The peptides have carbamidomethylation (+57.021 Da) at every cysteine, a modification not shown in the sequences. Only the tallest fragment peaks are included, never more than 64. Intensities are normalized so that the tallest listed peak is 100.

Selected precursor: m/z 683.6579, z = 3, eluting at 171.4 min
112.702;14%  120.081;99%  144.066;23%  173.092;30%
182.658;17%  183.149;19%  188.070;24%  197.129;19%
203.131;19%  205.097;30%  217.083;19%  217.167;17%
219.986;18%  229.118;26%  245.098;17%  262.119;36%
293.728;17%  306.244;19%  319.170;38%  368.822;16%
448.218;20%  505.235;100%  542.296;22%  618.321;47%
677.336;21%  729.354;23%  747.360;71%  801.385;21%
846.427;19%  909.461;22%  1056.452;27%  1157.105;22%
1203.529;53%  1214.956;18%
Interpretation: DTPIHTFDEFVELGEGSR, 0.90
Modified residues: none | Monoisotopic mass: 2047.9487 Da | Precursor mass error: +1.5 ppm | Matched intensity: 56% | Bond coverage: 8 of 17 | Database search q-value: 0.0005 | Source protein: AMP-dependent synthetase/ligase domain-containing protein (LOC112295703, A0A2K1IYW8) | Measured neutral mass: 2047.952 Da | Stretches of unproven order: D1-T2, P3-E9, G16-R18
Fragment assignments:
319.170,y(3)
448.218,y(4)
505.235,y(5)
618.321,y(6)
747.360,y(7)
846.427,y(8)
217.083,b(2)
1056.452,b(9)
1203.529,b(10)
801.385,b(14)++
729.354,y(7)-H2O
229.118,int. VE
120.081,Imm-F

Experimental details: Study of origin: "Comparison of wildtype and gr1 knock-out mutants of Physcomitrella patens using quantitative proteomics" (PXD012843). Species sampled: Physcomitrium patens. The proteins were cleaved with trypsin. The peptide ions were fragmented by HCD; the mass spectrometer was Q Exactive.